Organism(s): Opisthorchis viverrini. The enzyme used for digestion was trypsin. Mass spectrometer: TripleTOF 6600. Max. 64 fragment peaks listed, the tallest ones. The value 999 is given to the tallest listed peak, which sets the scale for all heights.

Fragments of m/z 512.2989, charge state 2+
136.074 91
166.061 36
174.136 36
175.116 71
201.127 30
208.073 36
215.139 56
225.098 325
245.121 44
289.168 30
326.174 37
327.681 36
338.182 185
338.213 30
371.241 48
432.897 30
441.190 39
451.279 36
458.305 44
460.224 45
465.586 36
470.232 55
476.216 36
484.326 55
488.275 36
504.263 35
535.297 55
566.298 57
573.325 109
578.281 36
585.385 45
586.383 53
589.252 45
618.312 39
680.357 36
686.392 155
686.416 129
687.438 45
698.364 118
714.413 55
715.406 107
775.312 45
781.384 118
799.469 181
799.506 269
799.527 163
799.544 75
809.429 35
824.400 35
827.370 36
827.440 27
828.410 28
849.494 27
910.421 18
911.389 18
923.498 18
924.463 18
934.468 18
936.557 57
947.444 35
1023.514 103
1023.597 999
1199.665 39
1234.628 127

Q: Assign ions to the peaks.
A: y(1) = 175.116 | b(2) = 225.098 | b(3) = 338.182 | y(4) = 458.305 | b(5) = 566.298 | y(5) = 573.325 | y(6) = 686.416 | y(7) = 799.506 | b(8) = 849.494 | y(8) = 936.557 | precursor = 1023.597

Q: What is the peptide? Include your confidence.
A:
1. SHLIDGIIR (confidence 99%)

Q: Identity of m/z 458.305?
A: The ion y(4) accounts for m/z 458.305: the last 4 residues (GIIR), charge 1+.

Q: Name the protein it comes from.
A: Cystatin domain-containing protein (T265_05913, A0A074ZU54), residues 694 to 702 (not unique: other genes encoding it, 1).